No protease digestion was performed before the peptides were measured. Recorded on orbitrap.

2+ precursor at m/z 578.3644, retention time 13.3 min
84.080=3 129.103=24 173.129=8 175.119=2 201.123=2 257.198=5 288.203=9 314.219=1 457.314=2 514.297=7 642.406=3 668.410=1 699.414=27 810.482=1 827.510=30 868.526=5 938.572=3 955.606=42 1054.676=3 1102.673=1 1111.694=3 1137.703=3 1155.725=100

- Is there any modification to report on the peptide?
  No reportable modification.

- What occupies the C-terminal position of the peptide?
  The residue is arginine (R).

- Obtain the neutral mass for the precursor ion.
  First m/z − 1.00728, then × 2: 1154.714 Da.

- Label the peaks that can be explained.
  precursor (1155.725) | y8 (955.606) | y7 (827.510) | y6 (699.414) | y2 (288.203) | a2 (173.129) | y4 (514.297) | internal KK (257.198) | b8 (868.526) | imm K-NH3 (84.080) | y9 (1054.676) | y8-NH3 (938.572) | b2 (201.123) | y1 (175.119) | b4 (457.314) | y7-NH3 (810.482) | internal KKG (314.219)

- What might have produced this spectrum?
  TVKKGKPELR - 99%